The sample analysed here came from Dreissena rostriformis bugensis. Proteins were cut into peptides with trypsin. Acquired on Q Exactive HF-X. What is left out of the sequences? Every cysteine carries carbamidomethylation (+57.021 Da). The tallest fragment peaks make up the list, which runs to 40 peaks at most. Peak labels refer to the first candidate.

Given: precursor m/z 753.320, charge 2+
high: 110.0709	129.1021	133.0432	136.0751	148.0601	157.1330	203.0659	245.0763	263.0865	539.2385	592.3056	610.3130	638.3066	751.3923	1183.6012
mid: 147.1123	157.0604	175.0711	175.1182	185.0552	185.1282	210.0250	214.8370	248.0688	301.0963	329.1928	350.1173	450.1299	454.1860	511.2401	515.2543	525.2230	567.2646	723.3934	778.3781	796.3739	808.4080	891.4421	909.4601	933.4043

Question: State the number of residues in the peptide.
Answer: Its length is 14 residues.

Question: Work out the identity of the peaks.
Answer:
m/z 148.0601: y1
m/z 263.0865: y2
m/z 350.1173: y3
m/z 185.1282: b2
m/z 539.2385: b5
m/z 638.3066: b6
m/z 751.3923: b7
m/z 808.4080: b8
m/z 909.4601: b9
m/z 245.0763: y2-H2O
m/z 891.4421: b9-H2O
m/z 157.1330: a2
m/z 511.2401: a5
m/z 610.3130: a6
m/z 723.3934: a7
m/z 157.0604: int SS-H2O
m/z 175.0711: int SS
m/z 185.0552: int SD-H2O
m/z 203.0659: int SD
m/z 248.0688: int CS
m/z 450.1299: int CSSD
m/z 454.1860: int GCHV
m/z 110.0709: immonium H
m/z 133.0432: immonium C(cam)

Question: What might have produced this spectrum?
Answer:
1) LAGCHVIGTCSSDE (0.99)